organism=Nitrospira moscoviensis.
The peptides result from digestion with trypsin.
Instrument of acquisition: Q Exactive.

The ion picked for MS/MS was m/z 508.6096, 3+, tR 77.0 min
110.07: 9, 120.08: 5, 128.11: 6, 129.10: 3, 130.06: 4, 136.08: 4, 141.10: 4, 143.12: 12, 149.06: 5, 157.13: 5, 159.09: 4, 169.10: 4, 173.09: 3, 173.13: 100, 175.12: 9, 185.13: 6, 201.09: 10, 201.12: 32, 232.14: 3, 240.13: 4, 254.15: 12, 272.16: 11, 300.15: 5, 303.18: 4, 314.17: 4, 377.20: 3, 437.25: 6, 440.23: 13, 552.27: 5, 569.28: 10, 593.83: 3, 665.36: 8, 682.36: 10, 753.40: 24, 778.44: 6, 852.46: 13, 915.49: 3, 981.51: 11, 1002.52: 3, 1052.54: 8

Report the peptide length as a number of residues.
It has 15 residues.

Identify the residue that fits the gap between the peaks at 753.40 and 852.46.
The interval measures 99.06 and matches valine (V), residue mass 99.07.

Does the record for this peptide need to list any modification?
No.

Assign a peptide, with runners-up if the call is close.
{"SIASLAEVALEHAGR": "99%"}

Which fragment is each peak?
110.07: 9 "immonium H", 120.08: 5 "none", 128.11: 6 "none", 129.10: 3 "none", 130.06: 4 "none", 136.08: 4 "none", 141.10: 4 "none", 143.12: 12 "none", 149.06: 5 "none", 157.13: 5 "IA-CO internal", 159.09: 4 "none", 169.10: 4 "none", 173.09: 3 "AE-CO internal", 173.13: 100 "a2+", 175.12: 9 "y1+", 185.13: 6 "IA internal", 201.09: 10 "AE internal", 201.12: 32 "b2+", 232.14: 3 "y2+", 240.13: 4 "none", 254.15: 12 "b3-H2O+", 272.16: 11 "b3+", 300.15: 5 "AEV internal", 303.18: 4 "y3+", 314.17: 4 "LAE internal", 377.20: 3 "y7++", 437.25: 6 "none", 440.23: 13 "y4+", 552.27: 5 "none", 569.28: 10 "y5+", 593.83: 3 "none", 665.36: 8 "none", 682.36: 10 "y6+", 753.40: 24 "y7+", 778.44: 6 "none", 852.46: 13 "y8+", 915.49: 3 "none", 981.51: 11 "y9+", 1002.52: 3 "none", 1052.54: 8 "y10+"
Further peaks fit a co-eluting peptide: AVPAAISHLIDVYR [z=3] - y3+ 437.25, y4+ 552.27, y5+ 665.36, y6+ 778.44